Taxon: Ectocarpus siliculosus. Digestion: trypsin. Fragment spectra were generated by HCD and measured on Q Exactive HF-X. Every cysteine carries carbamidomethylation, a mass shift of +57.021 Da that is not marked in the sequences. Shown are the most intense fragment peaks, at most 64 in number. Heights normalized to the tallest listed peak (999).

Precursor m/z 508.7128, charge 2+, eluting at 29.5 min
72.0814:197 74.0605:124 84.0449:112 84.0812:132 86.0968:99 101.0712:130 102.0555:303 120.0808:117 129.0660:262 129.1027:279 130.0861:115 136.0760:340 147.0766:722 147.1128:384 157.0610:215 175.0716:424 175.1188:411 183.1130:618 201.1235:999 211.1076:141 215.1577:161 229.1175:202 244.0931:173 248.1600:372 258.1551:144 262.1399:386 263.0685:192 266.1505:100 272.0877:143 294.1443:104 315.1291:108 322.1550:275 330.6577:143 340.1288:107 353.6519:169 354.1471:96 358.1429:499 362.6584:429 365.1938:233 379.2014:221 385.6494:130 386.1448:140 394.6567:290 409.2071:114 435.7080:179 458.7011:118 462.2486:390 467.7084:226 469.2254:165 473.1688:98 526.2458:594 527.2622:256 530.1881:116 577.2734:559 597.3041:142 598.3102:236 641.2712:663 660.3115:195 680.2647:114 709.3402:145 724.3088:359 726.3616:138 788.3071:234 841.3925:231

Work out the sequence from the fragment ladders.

Taking the precursor at m/z 508.7128 with its charge of 2+, we get a neutral mass of 1015.411 Da.

y series, C-terminal end first, starting from the mass of water plus a proton (19.018):
y1 175.1188: +156.1010 = R
y2 322.1550: +147.0362 = M(+15.99)
y3 469.2254: +147.0704 = F
y4 526.2458: +57.0204 = G
y5 641.2712: +115.0254 = D
y6 788.3071: +147.0359 = M(+15.99)
Remainder from the last y ion to MH+: 228.11 = possibly D + L/I, or E + V, or M + P

What the steps support is [228.11]M[+15.9949]DGFM[+15.9949]R; they leave the rest open.

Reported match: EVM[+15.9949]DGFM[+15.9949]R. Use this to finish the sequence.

Gap 228.11 -> EV (228.111)
The peptide's calculated mass is 1015.410 Da.

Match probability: 99%
Matched peaks: 72.0814 Imm-V, 84.0449 Imm-E-H2O, 102.0555 a1, 120.0808 Imm-F, 175.1188 y1, 201.1235 a2, 211.1076 b2-H2O, 229.1175 b2, 258.1551 y2-CH4SO, 322.1550 y2, 358.1429 b3-H2O, 362.6584 y6-CH4SO^2, 385.6494 y6-H2O^2, 386.1448 y6-NH3^2, 394.6567 y6^2, 462.2486 y4-CH4SO, 469.2254 y3, 473.1688 b4-H2O, 526.2458 y4, 530.1881 b5-H2O, 577.2734 y5-CH4SO, 641.2712 y5, 724.3088 y6-CH4SO, 788.3071 y6